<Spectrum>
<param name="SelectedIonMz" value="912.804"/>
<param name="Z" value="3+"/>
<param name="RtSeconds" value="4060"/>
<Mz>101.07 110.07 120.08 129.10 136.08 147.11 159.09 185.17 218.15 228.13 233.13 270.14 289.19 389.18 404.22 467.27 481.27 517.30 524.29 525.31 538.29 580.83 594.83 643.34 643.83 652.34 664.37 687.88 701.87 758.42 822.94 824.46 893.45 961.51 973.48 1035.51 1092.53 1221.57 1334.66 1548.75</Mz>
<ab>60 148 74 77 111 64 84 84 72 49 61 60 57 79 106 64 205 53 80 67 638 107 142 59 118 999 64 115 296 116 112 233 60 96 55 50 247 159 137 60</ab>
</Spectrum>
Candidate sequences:
1) [+27.9949]-IQVRLGEHNINVLEGNEQFVNSAK | 40%
2) none of these | 60%
Ion assignments: 538.29: b9 2+, 824.46: b7, 481.27: b8 2+, 110.07: H immonium, 594.83: b10 2+, 404.22: b7-NH3 2+, 961.51: b8, 129.10: y1-H2O, 120.08: F immonium, 218.15: y2, 525.31: b4, 147.11: y1, 270.14: b2, 101.07: Q immonium, 1548.75: y14, 643.34: b11-NH3 2+

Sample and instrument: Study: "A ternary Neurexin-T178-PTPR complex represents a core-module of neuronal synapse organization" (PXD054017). Species listed for the study: Mus musculus and Rattus norvegicus. Sample conditions: genotype: T178B knockdown (shRNA); treatment: affinity purification with anti-PTPRS; method: Q Exactive HF-X, HCD top25. Protease for the digest: trypsin.